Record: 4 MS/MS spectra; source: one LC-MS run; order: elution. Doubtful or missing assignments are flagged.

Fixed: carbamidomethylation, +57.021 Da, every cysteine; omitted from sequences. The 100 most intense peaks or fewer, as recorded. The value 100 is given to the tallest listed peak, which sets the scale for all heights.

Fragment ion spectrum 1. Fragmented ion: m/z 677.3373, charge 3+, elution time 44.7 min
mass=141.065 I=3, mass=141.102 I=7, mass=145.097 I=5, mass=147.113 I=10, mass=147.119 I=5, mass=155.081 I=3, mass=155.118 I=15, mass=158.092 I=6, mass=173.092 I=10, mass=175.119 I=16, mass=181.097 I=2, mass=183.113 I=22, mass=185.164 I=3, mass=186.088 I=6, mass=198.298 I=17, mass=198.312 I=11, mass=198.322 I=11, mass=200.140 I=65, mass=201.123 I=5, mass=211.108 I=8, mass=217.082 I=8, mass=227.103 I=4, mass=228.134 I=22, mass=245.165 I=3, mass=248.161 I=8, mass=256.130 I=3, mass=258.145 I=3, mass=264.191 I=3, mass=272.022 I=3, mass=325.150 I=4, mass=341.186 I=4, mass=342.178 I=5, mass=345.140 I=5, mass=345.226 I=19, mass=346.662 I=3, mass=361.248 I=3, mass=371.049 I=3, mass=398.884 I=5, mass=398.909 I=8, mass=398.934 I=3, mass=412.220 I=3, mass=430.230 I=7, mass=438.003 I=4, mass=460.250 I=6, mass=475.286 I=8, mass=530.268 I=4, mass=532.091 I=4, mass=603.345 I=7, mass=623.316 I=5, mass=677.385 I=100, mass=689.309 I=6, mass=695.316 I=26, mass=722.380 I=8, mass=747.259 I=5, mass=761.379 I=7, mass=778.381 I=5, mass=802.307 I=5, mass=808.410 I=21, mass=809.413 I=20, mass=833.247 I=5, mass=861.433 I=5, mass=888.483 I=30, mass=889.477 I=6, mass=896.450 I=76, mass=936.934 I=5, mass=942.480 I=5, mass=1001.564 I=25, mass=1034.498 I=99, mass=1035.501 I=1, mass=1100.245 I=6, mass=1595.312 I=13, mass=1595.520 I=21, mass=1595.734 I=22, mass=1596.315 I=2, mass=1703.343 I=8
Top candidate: NLNADYNSHIDAVQNLTK
How sure: 99%
Alternatives: none found
Formula: C86H136N26O31
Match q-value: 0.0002
Neutral mass: 2028.990 Da
Order not shown by the fragments: N1-L2, A4-H9, D11-V13
Ion assignments:
- y1+, 147.11
- y2+, 248.16
- y3+, 361.25
- y4+, 475.29
- y5+, 603.35
- y8+, 888.48
- y9+, 1001.56
- b2+, 228.13
- b3+, 342.18
- b2-NH3+, 211.11
- b3-NH3+, 325.15
- a2+, 200.14

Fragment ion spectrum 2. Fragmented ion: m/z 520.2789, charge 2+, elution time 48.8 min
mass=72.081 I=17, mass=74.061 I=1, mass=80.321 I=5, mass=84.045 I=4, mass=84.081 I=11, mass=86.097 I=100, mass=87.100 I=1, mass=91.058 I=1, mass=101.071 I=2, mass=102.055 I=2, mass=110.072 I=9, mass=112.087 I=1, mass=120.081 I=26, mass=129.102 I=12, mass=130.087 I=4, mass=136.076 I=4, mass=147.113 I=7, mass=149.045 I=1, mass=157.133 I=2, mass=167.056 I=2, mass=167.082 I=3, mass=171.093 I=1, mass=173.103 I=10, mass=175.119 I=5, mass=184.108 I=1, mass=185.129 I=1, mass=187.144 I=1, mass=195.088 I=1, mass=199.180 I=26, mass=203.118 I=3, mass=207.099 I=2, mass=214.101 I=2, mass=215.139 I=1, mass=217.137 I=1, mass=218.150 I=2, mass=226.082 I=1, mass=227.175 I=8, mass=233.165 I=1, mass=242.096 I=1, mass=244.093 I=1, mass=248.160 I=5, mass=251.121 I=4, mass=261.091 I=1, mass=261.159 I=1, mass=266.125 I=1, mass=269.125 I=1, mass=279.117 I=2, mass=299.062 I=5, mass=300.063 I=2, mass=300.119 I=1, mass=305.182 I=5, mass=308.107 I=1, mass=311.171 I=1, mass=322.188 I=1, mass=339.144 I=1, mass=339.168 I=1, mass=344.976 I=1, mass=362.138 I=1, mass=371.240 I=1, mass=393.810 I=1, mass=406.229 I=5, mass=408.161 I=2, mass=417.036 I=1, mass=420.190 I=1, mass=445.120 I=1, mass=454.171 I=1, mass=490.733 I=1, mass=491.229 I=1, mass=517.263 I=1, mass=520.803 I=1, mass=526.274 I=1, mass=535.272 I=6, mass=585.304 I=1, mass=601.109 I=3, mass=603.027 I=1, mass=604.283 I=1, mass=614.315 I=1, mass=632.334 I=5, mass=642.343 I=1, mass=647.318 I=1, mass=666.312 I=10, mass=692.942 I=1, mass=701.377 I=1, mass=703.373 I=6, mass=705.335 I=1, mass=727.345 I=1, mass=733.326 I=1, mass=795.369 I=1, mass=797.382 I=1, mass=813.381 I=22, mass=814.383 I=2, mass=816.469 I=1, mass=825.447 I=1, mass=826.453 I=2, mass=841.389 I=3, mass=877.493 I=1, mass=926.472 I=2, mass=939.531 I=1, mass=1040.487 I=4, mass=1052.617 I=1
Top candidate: LLFMETSAK
How sure: 50%
Alternatives: LIFMETSAK, probability 50%
I/L variants: identical fragment masses.
Neutral mass: 1038.543 Da
Ion assignments (first sequence):
- y1+, 147.11
- y2+, 218.15
- y3+, 305.18
- y4+, 406.23
- y5+, 535.27
- y6+, 666.31
- y7+, 813.38
- y8+, 926.47
- b2+, 227.18
- y1-H2O+, 129.10
- y1-NH3+, 130.09
- y5-H2O+, 517.26
- y7-H2O+, 795.37
- a2+, 199.18
- int LF-CO, 233.17
- int FM-CO, 251.12
- int ME, 261.09
- int LF, 261.16
- int FM, 279.12
- int MET, 362.14
- int FME, 408.16
- immonium T, 74.06
- immonium E-H2O, 84.05
- immonium K-NH3, 84.08
- immonium L/I, 86.10
- immonium E, 102.06
- immonium F, 120.08
- immonium L/I isotope, 87.10
- y7+ isotope, 814.38

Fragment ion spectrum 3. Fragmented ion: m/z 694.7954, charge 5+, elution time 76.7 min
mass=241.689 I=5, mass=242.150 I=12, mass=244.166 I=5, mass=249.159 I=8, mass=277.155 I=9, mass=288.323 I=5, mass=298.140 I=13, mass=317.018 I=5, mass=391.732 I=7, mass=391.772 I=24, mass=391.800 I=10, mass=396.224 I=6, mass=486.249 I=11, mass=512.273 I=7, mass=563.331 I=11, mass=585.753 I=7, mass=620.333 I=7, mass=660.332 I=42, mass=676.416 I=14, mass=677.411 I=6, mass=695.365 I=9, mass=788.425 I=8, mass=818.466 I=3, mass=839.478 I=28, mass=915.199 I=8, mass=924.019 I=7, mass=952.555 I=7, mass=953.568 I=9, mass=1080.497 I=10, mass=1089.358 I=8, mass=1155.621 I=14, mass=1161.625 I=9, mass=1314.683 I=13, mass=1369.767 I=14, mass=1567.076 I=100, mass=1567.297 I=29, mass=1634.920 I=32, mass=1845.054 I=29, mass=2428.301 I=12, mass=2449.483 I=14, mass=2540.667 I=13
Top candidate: AKPLSSFRDPALATGIPILQLLEHIKPNSTNK
How sure: 60%
Alternatives: none found
Neutral mass: 3468.941 Da
Ion assignments:
- y6+, 660.33
- y7+, 788.43
- y14+, 1634.92
- y16+, 1845.05
- b5++, 249.16

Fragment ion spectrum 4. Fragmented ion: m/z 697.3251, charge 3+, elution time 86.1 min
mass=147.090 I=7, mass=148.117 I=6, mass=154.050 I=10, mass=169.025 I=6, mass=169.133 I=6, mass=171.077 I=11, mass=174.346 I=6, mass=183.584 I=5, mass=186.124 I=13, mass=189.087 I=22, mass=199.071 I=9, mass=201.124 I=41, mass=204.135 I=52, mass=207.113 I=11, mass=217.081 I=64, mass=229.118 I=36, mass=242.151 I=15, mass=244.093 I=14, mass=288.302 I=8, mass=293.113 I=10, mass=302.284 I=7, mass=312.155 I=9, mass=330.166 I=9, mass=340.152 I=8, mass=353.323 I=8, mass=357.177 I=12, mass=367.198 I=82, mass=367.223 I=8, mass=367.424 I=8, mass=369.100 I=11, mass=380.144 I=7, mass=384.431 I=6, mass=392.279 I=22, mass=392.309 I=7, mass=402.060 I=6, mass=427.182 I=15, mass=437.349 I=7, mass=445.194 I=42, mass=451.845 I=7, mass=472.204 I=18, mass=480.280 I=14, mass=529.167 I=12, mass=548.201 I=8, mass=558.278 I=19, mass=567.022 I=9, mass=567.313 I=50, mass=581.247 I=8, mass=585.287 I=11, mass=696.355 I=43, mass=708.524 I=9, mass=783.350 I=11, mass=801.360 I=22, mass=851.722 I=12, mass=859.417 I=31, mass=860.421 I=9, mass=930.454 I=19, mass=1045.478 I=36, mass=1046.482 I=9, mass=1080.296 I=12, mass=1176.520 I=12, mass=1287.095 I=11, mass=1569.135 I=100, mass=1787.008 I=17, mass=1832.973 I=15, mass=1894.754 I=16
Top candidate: SEIDLQDIMDAYESIYGK
How sure: 99%
Alternatives: none found
Formula: C91H140N20O34S
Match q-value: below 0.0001
Neutral mass: 2088.953 Da
Order not shown by the fragments: S1-E2, Q6-D7, Y12-E13, G17-K18
Ion assignments:
- y2+, 204.14
- y3+, 367.20
- y4+, 480.28
- y5+, 567.31
- y7+, 859.42
- y8+, 930.45
- y10+, 1176.52
- b2+, 217.08
- b3+, 330.17
- b4+, 445.19
- b5+, 558.28
- b7+, 801.36
- b9+, 1045.48
- y2-H2O+, 186.12
- b2-H2O+, 199.07
- b3-H2O+, 312.16
- b4-H2O+, 427.18
- b7-H2O+, 783.35
- a2+, 189.09
- int SI, 201.12
- int ID, 229.12
- int LQ, 242.15
- int QD, 244.09
- int YE, 293.11
- int DLQ, 357.18
- int YES, 380.14
- int DLQD, 472.20
- y7+ isotope, 860.42
- b9+ isotope, 1046.48

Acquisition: Sample from Schistosoma mansoni. Sample details: material: esophageal fragment; time: adult, 45 days after mouse infection. Protease for the digest: trypsin.